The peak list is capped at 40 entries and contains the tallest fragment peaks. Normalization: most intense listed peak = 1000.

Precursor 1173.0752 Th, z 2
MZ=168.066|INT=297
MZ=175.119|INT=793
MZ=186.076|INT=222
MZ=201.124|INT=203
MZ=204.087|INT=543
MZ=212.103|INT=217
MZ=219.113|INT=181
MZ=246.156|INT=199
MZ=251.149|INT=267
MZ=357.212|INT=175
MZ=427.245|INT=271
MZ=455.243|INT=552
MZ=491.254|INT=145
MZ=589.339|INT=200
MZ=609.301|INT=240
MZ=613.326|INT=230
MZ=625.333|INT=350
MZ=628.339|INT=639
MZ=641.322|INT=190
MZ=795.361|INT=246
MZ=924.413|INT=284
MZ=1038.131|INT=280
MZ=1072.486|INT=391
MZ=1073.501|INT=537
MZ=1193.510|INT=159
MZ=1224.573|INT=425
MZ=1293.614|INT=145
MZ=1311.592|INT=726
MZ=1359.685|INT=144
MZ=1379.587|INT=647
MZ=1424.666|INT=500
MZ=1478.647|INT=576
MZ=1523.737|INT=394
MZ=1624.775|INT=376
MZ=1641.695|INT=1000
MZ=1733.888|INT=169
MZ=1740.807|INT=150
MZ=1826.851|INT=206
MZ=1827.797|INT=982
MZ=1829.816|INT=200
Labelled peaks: 175.12 [y(1)], 628.34 [y(6)], 1224.57 [y(12)], 1311.59 [y(13)], 1424.67 [y(14)], 1523.74 [y(15)], 1624.78 [y(16)], 357.21 [b(3)], 1293.61 [y(13)-H2O], 609.30 [b(12)-H2O^2+]
Best hit: KDLYSNTVLSGGSTMYPGIADR
Certainty: 0.90
Modifications: none
Elemental formula: C101H161N27O35S
Calculated monoisotopic mass: 2344.1369 Da
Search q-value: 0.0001
Observed mass: 2344.136 Da
Residues whose order the peaks leave open: K1-L3, Y4-N6, G11-Y16, P17-D21

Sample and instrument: The sample was taken from Schistosoma mansoni. Digest: trypsin.